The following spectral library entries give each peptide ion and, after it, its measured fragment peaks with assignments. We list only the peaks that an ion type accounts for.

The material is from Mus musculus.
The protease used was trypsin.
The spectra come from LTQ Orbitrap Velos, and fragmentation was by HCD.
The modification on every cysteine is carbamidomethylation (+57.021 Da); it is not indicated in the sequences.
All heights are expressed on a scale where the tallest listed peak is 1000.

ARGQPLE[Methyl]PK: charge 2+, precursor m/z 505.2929
peak 70.066 I=783 <imm P>
peak 84.045 I=108 <imm Q-NH3>
peak 84.081 I=332 <imm K-NH3>
peak 86.097 I=68 <imm L/I>
peak 101.108 I=98 <imm K>
peak 129.102 I=503 <y1-H2O>
peak 130.086 I=130 <y1-NH3>
peak 147.113 I=419 <y1>
peak 226.155 I=276 <y2-H2O>
peak 227.140 I=55 <y2-NH3>
peak 244.166 I=1000 <y2>
peak 255.643 I=237 <b5++>
peak 285.168 I=64 <b3>
peak 312.187 I=50 <b6++>
peak 354.201 I=39 <internal-PLE[Methyl]>
peak 369.214 I=122 <y3-H2O>
peak 385.230 I=55 <a4>
peak 396.202 I=74 <b4-NH3>
peak 413.225 I=585 <b4>
peak 510.276 I=47 <b5>
peak 595.369 I=348 <a6>
peak 623.362 I=393 <b6>
peak 738.426 I=454 <a7>
peak 766.420 I=234 <b7>
Estimated confidence: 90%